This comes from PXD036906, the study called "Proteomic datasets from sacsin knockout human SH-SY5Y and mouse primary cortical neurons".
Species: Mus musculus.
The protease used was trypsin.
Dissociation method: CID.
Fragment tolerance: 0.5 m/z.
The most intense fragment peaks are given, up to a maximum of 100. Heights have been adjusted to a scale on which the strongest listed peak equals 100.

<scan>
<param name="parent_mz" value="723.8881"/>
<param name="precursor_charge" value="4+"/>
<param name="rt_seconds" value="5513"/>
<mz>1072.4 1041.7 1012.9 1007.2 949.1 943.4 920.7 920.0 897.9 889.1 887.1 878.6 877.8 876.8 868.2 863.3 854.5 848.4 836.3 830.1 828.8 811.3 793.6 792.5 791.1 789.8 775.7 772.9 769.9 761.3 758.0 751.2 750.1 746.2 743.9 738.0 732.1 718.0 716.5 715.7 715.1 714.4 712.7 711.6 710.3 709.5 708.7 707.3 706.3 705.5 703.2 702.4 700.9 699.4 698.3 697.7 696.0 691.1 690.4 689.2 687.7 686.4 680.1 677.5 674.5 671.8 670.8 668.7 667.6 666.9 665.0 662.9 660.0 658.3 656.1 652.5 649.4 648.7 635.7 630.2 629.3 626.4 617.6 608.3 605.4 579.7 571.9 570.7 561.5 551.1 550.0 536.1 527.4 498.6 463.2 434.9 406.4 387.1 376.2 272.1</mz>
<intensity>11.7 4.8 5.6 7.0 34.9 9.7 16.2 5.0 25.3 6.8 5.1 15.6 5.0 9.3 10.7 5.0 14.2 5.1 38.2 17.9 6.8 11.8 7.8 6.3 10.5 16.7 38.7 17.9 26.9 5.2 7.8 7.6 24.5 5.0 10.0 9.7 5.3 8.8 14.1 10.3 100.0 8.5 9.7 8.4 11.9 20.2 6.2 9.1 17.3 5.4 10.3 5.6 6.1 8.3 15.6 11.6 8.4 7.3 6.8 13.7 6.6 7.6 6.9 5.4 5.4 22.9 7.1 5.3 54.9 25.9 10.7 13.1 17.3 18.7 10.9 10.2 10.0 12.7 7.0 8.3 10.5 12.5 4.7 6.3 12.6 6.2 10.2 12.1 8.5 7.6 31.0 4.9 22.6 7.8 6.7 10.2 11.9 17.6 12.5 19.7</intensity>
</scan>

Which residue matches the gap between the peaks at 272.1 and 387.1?
gap=115.0; residue=aspartate (D); residue mass=115.0

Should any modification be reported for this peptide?
Yes. Reportable: a TMT 6/10/11-plex tag on the N-terminus.

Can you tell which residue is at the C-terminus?
Arginine, written R.

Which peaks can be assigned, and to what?
272.1 y2 +PR, 387.1 y3 +D, 550.0 y4 +Y, 750.1 y6 +SL, 863.3 y7 +I, 761.3 y14^2, 789.8 y15^2 +G, 876.8 y17^2 +SS, 949.1 y19^2 +GS, 1012.9 y20^2 +Q, 698.3 b6, 686.4 b14^2, 887.1 b18^2, 943.4 b19^2 +L, 551.1 y4+i, 699.4 b6+i, 751.2 y6+i

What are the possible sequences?
(+229.16)-VLAAGGLGQGSSSGQSSVLSGISLYDPR
Certainty: 99%
Also possible: none